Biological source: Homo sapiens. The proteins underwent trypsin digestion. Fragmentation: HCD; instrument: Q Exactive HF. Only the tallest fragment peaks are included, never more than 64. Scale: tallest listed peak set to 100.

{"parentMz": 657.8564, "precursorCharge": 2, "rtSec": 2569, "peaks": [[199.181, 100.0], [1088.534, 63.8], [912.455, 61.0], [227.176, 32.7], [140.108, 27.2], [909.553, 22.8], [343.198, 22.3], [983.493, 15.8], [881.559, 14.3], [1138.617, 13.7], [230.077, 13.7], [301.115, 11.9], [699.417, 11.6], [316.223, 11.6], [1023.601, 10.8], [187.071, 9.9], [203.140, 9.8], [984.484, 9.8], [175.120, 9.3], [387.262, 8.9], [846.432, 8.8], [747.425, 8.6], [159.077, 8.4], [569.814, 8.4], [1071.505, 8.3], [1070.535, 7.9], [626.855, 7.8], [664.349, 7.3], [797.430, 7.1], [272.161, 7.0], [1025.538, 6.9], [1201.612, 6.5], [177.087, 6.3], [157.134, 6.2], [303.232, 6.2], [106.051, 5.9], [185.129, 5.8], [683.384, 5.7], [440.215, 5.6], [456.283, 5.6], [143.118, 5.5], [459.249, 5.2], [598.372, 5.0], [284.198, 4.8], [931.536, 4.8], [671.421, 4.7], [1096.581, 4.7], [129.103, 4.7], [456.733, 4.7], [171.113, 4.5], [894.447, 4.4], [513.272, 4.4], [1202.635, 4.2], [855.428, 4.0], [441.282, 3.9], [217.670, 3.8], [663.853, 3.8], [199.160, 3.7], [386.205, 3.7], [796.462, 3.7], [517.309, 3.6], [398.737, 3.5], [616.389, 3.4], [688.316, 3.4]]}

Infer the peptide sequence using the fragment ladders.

The neutral mass calculated from the precursor m/z 657.8564 and charge 2+ is 1313.698 Da.

y ladder (C-terminus first), start = water + proton (19.018):
y1 106.051: +87.033 = S
y2 177.087: +71.036 = A
y? 1088.534: +911.447 = an unread stretch
y? 1201.612: +113.078 = L/I
MH+ exceeds the last y ion by 113.09, corresponding to L/I

Reading from the N-terminal end, the b series starts at a proton (1.007):
b2 227.176: +226.169 = a gap consistent with L/I + L/I
b3 284.198: +57.022 = G
b? 598.372: +314.174 = a mass that would fit K + W
b? 699.417: +101.045 = T
b? 796.462: +97.045 = P
b? 909.553: +113.091 = L/I
b? 1023.601: +114.048 = N
b? 1138.617: +115.016 = D
Remaining mass between the last b ion and MH+ - H2O: 158.08 = a mass that would fit A + S, or G + T

Sequence with mass gaps: LLG[314.174]TPLNDAS. Any L could be I.

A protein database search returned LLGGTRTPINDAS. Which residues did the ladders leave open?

Gap 314.174 -> GTR (314.170)
The peptide's calculated mass is 1313.694 Da.

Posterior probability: 0.99
Peak labels: 106.051: y1; 143.118: internal-LG-CO; 159.077: y2-H2O; 171.113: internal-LG; 177.087: y2; 187.071: internal-DA; 199.181: a2; 227.176: b2; 230.077: internal-ND; 284.198: b3; 301.115: internal-NDA; 398.737: b8^2; 440.215: internal-PIND; 569.814: b11^2; 598.372: b6; 671.421: a7; 699.417: b7; 796.462: b8; 855.428: y8-H2O; 881.559: a9; 909.553: b9; 1023.601: b10; 1070.535: y11-H2O; 1071.505: y11-NH3; 1088.534: y11; 1138.617: b11; 1201.612: y12